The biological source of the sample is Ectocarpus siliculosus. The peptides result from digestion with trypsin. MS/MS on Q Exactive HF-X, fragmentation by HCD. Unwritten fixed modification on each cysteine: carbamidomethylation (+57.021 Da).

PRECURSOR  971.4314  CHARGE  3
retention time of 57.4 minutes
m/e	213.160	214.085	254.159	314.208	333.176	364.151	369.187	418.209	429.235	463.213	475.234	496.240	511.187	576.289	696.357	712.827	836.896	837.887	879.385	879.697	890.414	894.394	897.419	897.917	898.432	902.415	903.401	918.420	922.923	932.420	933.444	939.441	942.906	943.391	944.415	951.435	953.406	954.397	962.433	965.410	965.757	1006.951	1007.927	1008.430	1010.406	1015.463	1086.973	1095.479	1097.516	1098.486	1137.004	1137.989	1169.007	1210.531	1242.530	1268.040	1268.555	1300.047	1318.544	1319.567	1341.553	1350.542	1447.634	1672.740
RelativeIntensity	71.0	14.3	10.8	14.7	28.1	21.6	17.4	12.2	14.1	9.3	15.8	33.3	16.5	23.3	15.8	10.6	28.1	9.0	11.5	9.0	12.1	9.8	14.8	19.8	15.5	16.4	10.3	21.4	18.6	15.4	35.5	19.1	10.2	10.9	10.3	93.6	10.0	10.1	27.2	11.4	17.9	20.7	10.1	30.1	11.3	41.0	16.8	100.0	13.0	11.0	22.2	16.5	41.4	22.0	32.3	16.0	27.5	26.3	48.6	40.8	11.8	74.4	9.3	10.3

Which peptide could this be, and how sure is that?
* VITDFM[+15.9949]CQGGDFTRGNGTGGESIYGEK (99%)

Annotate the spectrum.
* 333.176 = y3
* 496.240 = y4
* 696.357 = y6
* 939.441 = y9
* 1097.516 = y11
* 836.896 = y16++
* 922.923 = y18++
* 951.435 = y19++
* 1015.463 = y20++
* 1095.479 = y21++
* 1169.007 = y22++
* 1242.530 = y23++
* 1300.047 = y24++
* 213.160 = b2
* 314.208 = b3
* 429.235 = b4
* 1086.973 = y21-NH3++
* 1137.004 = y22-CH4SO++
* 1210.531 = y23-CH4SO++
* 1268.040 = y24-CH4SO++
* 1341.553 = y25-H2O++
* 965.757 = prec-NH3+++
* 364.151 = internal TDF
* 511.187 = internal TDFM[+15.9949]

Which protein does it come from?
Peptidyl-prolyl cis-trans isomerase (Esi_0014_0052, D8LET8), residues 63 to 89.